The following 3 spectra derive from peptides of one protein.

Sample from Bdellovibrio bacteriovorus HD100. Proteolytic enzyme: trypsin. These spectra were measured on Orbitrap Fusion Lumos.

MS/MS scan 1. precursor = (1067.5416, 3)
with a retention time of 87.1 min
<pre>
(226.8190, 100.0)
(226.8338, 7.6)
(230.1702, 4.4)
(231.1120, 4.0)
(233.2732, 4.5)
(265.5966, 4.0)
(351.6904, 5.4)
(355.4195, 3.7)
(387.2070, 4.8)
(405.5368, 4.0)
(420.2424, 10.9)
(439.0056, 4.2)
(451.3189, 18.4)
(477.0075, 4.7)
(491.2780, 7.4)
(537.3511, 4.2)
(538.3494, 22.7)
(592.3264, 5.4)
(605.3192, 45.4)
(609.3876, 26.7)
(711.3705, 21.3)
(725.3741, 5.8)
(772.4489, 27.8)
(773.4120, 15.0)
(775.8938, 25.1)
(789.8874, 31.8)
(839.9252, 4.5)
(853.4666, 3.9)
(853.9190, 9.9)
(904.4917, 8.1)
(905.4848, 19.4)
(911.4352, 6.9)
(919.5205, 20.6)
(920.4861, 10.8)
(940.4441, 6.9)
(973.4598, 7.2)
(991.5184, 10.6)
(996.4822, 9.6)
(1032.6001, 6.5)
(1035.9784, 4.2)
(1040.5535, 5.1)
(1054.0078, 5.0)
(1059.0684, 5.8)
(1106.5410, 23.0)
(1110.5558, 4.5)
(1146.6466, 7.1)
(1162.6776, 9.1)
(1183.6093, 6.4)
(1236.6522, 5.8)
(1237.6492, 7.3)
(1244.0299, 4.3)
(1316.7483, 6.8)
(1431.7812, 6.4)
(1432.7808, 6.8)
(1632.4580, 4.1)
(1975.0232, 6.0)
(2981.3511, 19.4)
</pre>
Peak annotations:
m/z 420.2424: b1
m/z 451.3189: y1
m/z 491.2780: b2
m/z 538.3494: y2
m/z 605.3192: b3
m/z 609.3876: y3
m/z 772.4489: y4
m/z 773.4120: b5
m/z 919.5205: y5
m/z 920.4861: b6
m/z 991.5184: b7
m/z 1032.6001: y6
m/z 1106.5410: b8
m/z 1146.6466: y7
m/z 1316.7483: y9
Sequence: [TMTpro]-DANPAFADLM[Oxidation]FEQNGLNLFYASK[TMTpro] (very strong, 99%)

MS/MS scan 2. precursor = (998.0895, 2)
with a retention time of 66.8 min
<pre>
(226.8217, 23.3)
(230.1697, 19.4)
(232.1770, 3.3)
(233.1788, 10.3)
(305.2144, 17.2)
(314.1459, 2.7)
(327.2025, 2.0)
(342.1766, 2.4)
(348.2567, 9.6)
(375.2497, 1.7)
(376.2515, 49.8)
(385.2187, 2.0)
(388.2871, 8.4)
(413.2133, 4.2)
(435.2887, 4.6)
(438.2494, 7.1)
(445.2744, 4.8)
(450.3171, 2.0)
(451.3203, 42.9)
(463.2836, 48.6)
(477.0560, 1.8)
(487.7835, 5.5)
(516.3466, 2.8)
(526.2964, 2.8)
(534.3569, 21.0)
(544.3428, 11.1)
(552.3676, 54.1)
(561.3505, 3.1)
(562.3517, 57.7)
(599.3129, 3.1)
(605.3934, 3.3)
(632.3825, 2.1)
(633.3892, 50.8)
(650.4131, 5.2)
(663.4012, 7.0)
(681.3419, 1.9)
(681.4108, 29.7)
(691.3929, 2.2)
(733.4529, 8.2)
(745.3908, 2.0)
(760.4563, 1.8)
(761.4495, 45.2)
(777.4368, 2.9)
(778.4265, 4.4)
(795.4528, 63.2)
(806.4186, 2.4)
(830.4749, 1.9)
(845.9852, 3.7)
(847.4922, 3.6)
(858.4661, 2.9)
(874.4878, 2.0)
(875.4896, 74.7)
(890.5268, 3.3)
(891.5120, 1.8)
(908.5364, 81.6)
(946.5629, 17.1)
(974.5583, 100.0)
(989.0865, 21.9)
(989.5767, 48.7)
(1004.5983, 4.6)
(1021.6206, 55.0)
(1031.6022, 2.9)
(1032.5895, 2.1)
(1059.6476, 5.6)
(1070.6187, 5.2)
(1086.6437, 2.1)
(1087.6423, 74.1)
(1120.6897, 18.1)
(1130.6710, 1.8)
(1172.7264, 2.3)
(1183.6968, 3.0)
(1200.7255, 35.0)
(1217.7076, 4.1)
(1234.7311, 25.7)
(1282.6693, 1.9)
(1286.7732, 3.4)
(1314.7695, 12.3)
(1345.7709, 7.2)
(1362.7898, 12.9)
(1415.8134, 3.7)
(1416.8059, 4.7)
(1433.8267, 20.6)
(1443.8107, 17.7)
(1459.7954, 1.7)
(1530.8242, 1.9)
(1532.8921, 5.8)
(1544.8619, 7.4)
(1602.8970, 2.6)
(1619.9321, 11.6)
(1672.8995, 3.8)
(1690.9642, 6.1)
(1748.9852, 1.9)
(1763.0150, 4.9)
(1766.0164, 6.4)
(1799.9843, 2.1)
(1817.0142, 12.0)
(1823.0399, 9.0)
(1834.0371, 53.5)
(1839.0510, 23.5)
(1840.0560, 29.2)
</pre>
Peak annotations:
m/z 305.2144: cleaved tag
m/z 314.1459: internal-AQN
m/z 327.2025: internal-NVI
m/z 342.1766: internal-QNV
m/z 348.2567: a1
m/z 376.2515: b1
m/z 413.2133: internal-VAQN
m/z 435.2887: a2
m/z 445.2744: b2-H2O
m/z 451.3203: y1
m/z 463.2836: b2
m/z 534.3569: a3
m/z 544.3428: b3-H2O
m/z 552.3676: y2
m/z 562.3517: b3
m/z 605.3934: a4
m/z 633.3892: b4
m/z 663.4012: y3-H2O
m/z 681.4108: y3
m/z 733.4529: a5
m/z 761.4495: b5
m/z 777.4368: y4-H2O
m/z 778.4265: y4-NH3
m/z 795.4528: y4
m/z 847.4922: a6
m/z 858.4661: b6-NH3
m/z 875.4896: b6
m/z 890.5268: y5-H2O
m/z 891.5120: y5-NH3
m/z 908.5364: y5
m/z 946.5629: a7
m/z 974.5583: b7
m/z 989.0865: precursor-H2O^2
m/z 989.5767: precursor-NH3^2
m/z 1004.5983: y6-NH3
m/z 1021.6206: y6
m/z 1059.6476: a8
m/z 1070.6187: b8-NH3
m/z 1087.6423: b8
m/z 1120.6897: y7
m/z 1172.7264: a9
m/z 1183.6968: b9-NH3
m/z 1200.7255: b9
m/z 1217.7076: y8-NH3
m/z 1234.7311: y8
m/z 1286.7732: a10
m/z 1314.7695: b10
m/z 1345.7709: y9-NH3
m/z 1362.7898: y9
m/z 1415.8134: y10-H2O
m/z 1416.8059: y10-NH3
m/z 1433.8267: y10
m/z 1443.8107: b11
m/z 1532.8921: y11
m/z 1544.8619: b12
m/z 1602.8970: y12-NH3
m/z 1619.9321: y12
Sequence: [TMTpro]-ASVAQNVILNETK[TMTpro] (very strong, 99%)

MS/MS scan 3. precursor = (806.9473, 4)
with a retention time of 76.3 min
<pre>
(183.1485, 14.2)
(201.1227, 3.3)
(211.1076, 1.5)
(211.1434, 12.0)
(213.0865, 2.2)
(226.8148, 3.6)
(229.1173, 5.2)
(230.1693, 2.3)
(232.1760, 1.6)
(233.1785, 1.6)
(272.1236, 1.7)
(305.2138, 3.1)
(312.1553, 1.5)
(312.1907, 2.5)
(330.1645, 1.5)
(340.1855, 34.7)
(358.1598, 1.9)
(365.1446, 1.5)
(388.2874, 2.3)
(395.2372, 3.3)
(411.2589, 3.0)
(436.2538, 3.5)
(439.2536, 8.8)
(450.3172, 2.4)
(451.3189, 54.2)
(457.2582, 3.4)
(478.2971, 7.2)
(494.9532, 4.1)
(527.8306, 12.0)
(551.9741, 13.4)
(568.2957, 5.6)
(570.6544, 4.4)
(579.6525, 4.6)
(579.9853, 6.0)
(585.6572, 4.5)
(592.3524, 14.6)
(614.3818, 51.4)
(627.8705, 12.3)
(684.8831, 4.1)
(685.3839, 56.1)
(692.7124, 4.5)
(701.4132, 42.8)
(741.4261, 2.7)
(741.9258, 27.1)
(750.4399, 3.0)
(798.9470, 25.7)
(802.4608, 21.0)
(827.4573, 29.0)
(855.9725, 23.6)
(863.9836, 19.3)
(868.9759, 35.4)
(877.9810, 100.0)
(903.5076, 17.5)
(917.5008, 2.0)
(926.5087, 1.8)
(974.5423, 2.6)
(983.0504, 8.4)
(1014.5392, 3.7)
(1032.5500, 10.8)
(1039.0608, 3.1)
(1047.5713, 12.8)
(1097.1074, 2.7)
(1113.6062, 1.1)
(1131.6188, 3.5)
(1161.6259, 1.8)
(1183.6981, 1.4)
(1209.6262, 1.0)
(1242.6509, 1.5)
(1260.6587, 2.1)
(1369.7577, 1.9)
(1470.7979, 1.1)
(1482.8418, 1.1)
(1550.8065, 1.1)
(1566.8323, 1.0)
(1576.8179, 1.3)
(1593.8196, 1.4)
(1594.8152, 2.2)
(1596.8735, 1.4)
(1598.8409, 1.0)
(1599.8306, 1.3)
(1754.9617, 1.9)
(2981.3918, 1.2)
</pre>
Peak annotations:
m/z 183.1485: internal-PI-CO
m/z 201.1227: internal-VE-CO
m/z 211.1076: internal-VE-H2O
m/z 211.1434: internal-PI
m/z 229.1173: internal-VE
m/z 305.2138: cleaved tag
m/z 312.1553: internal-VET-H2O
m/z 312.1907: internal-TPI
m/z 330.1645: internal-VET
m/z 340.1855: internal-PIE
m/z 358.1598: internal-EVE
m/z 436.2538: b1
m/z 439.2536: internal-PIEV
m/z 451.3189: y1
m/z 478.2971: b3^2
m/z 527.8306: b4^2
m/z 568.2957: y18^4
m/z 592.3524: b5^2
m/z 614.3818: y2
m/z 627.8705: b6^2
m/z 685.3839: b7^2
m/z 701.4132: y3
m/z 741.9258: b8^2
m/z 798.9470: b9^2
m/z 802.4608: y4
m/z 827.4573: b10^2
m/z 868.9759: b11-H2O^2
m/z 877.9810: b11^2
m/z 903.5076: y5
m/z 917.5008: b12-H2O^2
m/z 926.5087: b12^2
m/z 974.5423: b13-NH3^2
m/z 983.0504: b13^2
m/z 1014.5392: y6-H2O
m/z 1032.5500: y6
m/z 1039.0608: b14-NH3^2
m/z 1047.5713: b14^2
m/z 1097.1074: b15^2
m/z 1113.6062: y7-H2O
m/z 1131.6188: y7
m/z 1161.6259: b16^2
m/z 1183.6981: b5
m/z 1242.6509: y8-H2O
m/z 1260.6587: y8
m/z 1369.7577: b7
m/z 1470.7979: y10
m/z 1482.8418: b8
m/z 1596.8735: b9
m/z 1754.9617: b11
Sequence: [TMTpro]-MSK[TMTpro]VEADLNGTPIEVETTSYK[TMTpro] (very strong, 99%)

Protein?
Major outer membrane protein (Bd0427, Q6MQN4).

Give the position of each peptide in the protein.
DANPAFADLMFEQNGLNLFYASK (102-124), MSKVEADLNGTPIEVETTSYK (213-233), ASVAQNVILNETK (286-298).

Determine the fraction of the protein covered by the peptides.
Sequence coverage: 57/353 residues, 16%.